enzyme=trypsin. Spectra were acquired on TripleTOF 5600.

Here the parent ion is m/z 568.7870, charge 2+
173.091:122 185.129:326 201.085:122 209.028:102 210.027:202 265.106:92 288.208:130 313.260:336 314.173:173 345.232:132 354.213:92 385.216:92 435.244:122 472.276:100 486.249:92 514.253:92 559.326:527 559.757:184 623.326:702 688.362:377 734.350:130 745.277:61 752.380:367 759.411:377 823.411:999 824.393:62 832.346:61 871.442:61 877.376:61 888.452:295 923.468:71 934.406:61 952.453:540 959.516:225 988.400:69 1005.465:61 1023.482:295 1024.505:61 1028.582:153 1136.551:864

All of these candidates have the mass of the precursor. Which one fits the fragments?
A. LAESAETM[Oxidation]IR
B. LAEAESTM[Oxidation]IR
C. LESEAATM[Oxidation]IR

B fits best. A count of matched b and y ions gives 7 for A, 10 for B and 3 for C.

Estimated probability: 0.99
Matched peaks: 288.208: y2; 435.244: y3; 623.326: y5; 752.380: y6; 823.411: y7; 952.453: y8; 1023.482: y9; 185.129: b2; 314.173: b3; 385.216: b4; 514.253: b5; 559.326: y5-CH4SO; 734.350: y6-H2O; 759.411: y7-CH4SO; 888.452: y8-CH4SO; 1005.465: y9-H2O